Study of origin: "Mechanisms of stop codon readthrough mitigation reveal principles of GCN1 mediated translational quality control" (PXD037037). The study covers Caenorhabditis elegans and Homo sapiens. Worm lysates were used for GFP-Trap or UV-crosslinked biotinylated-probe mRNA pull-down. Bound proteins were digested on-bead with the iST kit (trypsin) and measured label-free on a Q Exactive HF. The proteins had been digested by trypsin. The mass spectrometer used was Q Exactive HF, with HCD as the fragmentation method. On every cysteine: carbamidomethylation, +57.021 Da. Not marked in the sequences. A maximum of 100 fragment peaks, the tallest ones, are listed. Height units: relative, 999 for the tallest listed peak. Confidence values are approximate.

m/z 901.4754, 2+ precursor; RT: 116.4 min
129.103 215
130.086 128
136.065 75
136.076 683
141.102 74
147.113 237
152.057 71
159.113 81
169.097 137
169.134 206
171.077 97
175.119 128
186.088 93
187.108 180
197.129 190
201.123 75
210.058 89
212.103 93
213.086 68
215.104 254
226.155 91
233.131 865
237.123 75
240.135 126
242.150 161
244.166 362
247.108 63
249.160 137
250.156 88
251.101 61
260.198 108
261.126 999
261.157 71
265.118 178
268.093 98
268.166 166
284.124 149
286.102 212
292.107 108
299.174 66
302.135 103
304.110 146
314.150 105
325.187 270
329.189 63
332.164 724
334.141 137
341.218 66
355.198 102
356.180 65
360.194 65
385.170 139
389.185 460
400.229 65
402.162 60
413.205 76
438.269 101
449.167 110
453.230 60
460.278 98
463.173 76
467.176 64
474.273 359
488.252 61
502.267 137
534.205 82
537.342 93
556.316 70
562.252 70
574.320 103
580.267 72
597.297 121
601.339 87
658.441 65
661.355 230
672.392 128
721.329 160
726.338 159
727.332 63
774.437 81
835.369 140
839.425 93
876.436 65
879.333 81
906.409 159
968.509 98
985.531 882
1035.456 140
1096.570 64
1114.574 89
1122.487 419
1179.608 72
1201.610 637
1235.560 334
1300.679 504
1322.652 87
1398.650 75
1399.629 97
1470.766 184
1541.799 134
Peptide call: M[Oxidation]LAGIVSEPNLSNAEIK
Confidence: 0.99
Molecular formula: C77H132N20O27S; Theoretical neutral mass: 1800.9292 Da; Precursor error: +3.9 ppm; Share of listed intensity explained: 56%; Backbone bonds with an ion: 13 of 16; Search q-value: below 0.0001; Protein: Protein CLASP-2 (cls-2, P32744); Protein positions: 485-501; Neutral mass: 1800.936 Da; Order not shown by the fragments: M1-L2, P9-N10, A14-E15
Labelled peaks: 129.103 is y1-H2O, 130.086 is y1-NH3, 147.113 is y1, 159.113 is int VS-CO, 169.097 is int VS-H2O, 186.088 is int NA, 187.108 is int VS, 197.129 is b2-CH4SO, 201.123 is int LS, 212.103 is int PN, 233.131 is a2, 242.150 is int LAG, 260.198 is y2, 261.126 is b2, 268.166 is b3-CH4SO, 314.150 is b3-H2O, 325.187 is b4-CH4SO, 332.164 is b3, 341.218 is int AGIV, 389.185 is b4, 402.162 is int SNAE, 413.205 is int VSEP, 438.269 is b5-CH4SO, 460.278 is y4, 474.273 is a5, 502.267 is b5, 537.342 is b6-CH4SO, 556.316 is y5-H2O, 574.320 is y5, 597.297 is int PNLSNA, 601.339 is b6, 661.355 is y6, 774.437 is y7, 968.509 is y9-NH3, 985.531 is y9, 1096.570 is y10-H2O, 1114.574 is y10, 1201.610 is y11, 1300.679 is y12, 1470.766 is y14, 1541.799 is y15